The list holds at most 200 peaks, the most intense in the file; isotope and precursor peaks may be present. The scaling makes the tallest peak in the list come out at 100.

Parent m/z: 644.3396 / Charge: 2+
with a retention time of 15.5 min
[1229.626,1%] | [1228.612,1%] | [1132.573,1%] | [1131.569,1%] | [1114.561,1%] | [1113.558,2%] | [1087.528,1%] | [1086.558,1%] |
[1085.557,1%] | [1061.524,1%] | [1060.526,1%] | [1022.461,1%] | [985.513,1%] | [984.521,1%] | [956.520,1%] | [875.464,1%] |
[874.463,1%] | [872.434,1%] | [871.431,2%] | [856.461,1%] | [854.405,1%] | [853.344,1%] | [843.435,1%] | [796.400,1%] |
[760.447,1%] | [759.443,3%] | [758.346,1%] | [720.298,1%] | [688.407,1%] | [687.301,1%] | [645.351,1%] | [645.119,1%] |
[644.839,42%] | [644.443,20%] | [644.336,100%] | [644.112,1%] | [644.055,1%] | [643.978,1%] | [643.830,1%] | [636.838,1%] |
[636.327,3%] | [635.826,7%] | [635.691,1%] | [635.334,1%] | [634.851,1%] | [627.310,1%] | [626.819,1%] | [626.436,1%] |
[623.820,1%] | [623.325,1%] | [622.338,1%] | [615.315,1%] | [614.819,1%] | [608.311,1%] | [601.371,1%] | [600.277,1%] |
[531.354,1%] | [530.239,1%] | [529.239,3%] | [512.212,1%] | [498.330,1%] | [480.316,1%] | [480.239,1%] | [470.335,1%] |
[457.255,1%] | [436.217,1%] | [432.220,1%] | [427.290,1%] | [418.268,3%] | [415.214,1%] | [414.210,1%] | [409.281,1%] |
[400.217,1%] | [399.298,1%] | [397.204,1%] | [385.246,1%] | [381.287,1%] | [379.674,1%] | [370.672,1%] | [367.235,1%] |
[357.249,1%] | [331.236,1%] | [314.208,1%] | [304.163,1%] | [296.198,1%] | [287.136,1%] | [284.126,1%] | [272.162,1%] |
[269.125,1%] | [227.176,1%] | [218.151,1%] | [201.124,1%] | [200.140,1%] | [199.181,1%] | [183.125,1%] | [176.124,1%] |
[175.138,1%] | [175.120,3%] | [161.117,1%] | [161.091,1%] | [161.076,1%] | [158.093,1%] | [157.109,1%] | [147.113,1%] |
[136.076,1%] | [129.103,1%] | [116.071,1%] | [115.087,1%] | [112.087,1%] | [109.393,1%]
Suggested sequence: RAGEDASALIER
Assignment confidence: 99%
Mods: none
Molecular formula: C52H90N18O20
Calculated mass: 1286.6579 Da
Mass error: +5.3 ppm
Share of listed intensity explained: 81%
Bonds covered: 10 of 11
Source protein: Serine--tRNA ligase (serS, Q72FH6)
Location: 63-74
Organism: Nitratidesulfovibrio vulgaris
Measured neutral mass: 1286.665 Da
Fragment annotation: 112.09 is imm(R-NH3); 157.11 is y(1)-H2O; 158.09 is y(1)-NH3; 175.12 is y(1); 176.12 is y(1) isotope; 199.18 is int(LI-CO); 227.18 is int(LI); 272.16 is int(SAL); 287.14 is y(2)-NH3; 304.16 is y(2); 370.67 is b(8)-H2O++; 379.67 is b(8)++; 385.25 is int(SALI); 400.22 is y(3)-NH3; 414.21 is b(4); 415.21 is b(4) isotope; 436.22 is b(9)++; 512.21 is b(5)-NH3; 529.24 is b(5); 530.24 is b(5) isotope; 600.28 is b(6); 601.37 is y(5); 635.33 is precursor-H2O++; 635.83 is precursor-NH3++; 636.33 is precursor-NH3++ isotope; 644.34 is precursor++; 644.84 is precursor++ isotope; 687.30 is b(7); 688.41 is y(6); 758.35 is b(8); 759.44 is y(7); 760.45 is y(7) isotope; 843.44 is a(9); 854.41 is b(9)-NH3; 856.46 is y(8)-H2O; 871.43 is b(9); 872.43 is b(9) isotope; 874.46 is y(8); 875.46 is y(8) isotope; 956.52 is a(10); 984.52 is b(10); 985.51 is y(9)-H2O; 1060.53 is y(10); 1061.52 is y(10) isotope; 1085.56 is a(11); 1086.56 is a(11) isotope; 1113.56 is b(11); 1114.56 is b(11) isotope; 1131.57 is y(11); 1132.57 is y(11) isotope

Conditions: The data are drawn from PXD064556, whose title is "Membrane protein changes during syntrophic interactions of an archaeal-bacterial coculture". The study covers Nitratidesulfovibrio vulgaris str. Hildenborough and Methanococcus maripaludis S2. The sample: material: whole cells; medium: CCMA medium, anaerobic, 37 °C; time: stationary phase. Cleavage enzyme: trypsin. Run on Orbitrap Exploris 480, fragmented with HCD.